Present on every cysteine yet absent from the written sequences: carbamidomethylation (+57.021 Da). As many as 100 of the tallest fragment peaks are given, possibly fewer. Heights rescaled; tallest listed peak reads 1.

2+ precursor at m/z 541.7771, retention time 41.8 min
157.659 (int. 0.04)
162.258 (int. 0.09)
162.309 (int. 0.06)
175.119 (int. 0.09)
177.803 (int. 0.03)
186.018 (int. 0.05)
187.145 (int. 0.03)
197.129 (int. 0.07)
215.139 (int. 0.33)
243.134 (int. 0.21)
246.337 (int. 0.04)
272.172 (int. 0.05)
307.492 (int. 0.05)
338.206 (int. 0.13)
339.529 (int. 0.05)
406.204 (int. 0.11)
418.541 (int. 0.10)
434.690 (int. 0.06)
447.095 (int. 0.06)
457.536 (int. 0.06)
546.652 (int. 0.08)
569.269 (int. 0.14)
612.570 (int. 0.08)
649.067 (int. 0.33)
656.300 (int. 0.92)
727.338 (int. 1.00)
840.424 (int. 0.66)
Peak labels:
ion	m/z
y1 +R	175.119
y4 +SGS	406.204
y5 +Y	569.269
y6 +S	656.300
y7 +A	727.338
y8 +L	840.424
b2 +EL	243.134
b3-H2O	338.206
a2	215.139
Ranked matches:
  ELLASYSGSR	almost certain
Formula: C46H75N13O17
Monoisotopic mass: 1081.5404 Da
Precursor mass error: -0.7 ppm
Matched intensity: 73%
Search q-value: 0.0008
Measured neutral mass: 1081.540 Da
Order not fixed by the main ion series: E1-L2, S7-S9

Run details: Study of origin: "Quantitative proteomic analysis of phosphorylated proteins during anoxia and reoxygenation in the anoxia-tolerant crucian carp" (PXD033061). Organism(s): Carassius carassius. Experimental condition: material: brain; extract: phosphopeptides (TiO2 enrichment). The enzyme used for digestion was trypsin. Instrument used: Q Exactive.